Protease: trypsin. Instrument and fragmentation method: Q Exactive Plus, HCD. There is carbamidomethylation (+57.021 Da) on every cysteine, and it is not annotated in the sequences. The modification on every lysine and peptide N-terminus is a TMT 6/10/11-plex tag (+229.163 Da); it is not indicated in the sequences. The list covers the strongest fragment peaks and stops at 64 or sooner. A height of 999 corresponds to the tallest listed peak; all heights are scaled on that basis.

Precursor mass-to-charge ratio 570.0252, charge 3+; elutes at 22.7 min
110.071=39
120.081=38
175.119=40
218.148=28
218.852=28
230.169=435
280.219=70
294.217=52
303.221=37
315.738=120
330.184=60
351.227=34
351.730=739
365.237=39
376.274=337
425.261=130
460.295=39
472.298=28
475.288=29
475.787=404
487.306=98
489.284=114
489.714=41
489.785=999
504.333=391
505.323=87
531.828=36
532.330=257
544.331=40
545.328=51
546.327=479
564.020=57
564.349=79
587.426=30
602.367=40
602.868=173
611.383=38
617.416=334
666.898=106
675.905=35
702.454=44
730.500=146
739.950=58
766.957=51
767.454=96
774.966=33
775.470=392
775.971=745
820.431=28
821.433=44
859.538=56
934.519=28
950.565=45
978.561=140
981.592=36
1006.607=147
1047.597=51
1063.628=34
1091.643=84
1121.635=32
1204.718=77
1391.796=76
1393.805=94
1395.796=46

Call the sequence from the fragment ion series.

At charge 3+, a precursor m/z of 570.0252 gives a neutral mass of 1707.054 Da.

y-ion series, C-terminus onward, starting at 19.018 (water plus a proton):
y1 376.274: +357.256 = K(+229.16)
y2 504.333: +128.059 = Q
y3 617.416: +113.083 = L/I
y4 730.500: +113.084 = L/I
y5 859.538: +129.038 = E
y6 1006.607: +147.069 = F
y7 1121.635: +115.028 = D
Mass difference, last y ion to MH+: 586.43 = K(+229.16) with the terminal +229.16

b ions in order from the N-terminus, measured from a proton (1.007):
b1 587.426: +586.419 = K(+229.16) with the terminal +229.16
b2 702.454: +115.028 = D
b4 978.561: +276.107 = a gap that may be E + F (this step gives no order)
b5 1091.643: +113.082 = L/I
(MH+ - H2O) less the final b ion: 598.41 = residues not identified by this step

The matched sequence, KDFEIIQK, has a theoretical mass of 1707.054 Da. These steps cannot tell L from I.

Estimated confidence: 0.99
Ions assigned: F immonium = 120.081 | whole tag = 230.169 | b1^2 = 294.217 | b2^2 = 351.730 | y1 = 376.274 | b3^2 = 425.261 | y2-NH3 = 487.306 | b4^2 = 489.785 | y2 = 504.333 | b5^2 = 546.327 | prec-H2O^3 = 564.020 | prec-NH3^3 = 564.349 | b1 = 587.426 | b6^2 = 602.868 | y3 = 617.416 | b7^2 = 666.898 | b2 = 702.454 | y4 = 730.500 | y5 = 859.538 | a4 = 950.565 | b4 = 978.561 | y6 = 1006.607 | b5 = 1091.643 | y7 = 1121.635